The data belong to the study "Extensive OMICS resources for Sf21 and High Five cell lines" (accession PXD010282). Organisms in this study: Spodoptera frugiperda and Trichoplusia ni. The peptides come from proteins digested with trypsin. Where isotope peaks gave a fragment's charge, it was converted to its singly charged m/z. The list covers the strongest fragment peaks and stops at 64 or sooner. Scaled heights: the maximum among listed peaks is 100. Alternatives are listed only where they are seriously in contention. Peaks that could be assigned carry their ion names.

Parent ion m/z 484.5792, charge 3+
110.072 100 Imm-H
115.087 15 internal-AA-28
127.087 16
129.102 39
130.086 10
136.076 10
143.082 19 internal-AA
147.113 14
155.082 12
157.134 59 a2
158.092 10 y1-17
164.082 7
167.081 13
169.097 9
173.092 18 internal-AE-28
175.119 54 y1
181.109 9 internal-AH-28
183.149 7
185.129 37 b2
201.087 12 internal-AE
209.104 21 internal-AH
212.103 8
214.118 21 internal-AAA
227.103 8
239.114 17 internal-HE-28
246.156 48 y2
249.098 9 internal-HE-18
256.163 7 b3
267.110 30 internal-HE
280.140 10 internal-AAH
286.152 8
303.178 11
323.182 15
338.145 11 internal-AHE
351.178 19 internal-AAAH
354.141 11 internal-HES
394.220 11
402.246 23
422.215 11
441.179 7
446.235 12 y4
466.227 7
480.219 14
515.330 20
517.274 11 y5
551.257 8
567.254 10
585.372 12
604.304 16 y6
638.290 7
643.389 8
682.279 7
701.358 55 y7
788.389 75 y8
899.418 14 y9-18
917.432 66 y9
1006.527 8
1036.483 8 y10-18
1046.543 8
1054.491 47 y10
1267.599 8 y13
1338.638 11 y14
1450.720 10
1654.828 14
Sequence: IAAAAHESPSAAEAR (confidence 0.99)
Formula: C60H98N20O22 | Theoretical neutral mass: 1450.7165 Da | Share of listed intensity explained: 70% | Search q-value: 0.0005 | Source protein: Protein patched (LOC118276856, A0A9R0DFE5) | Taxon: Spodoptera frugiperda | Observed mass: 1450.716 Da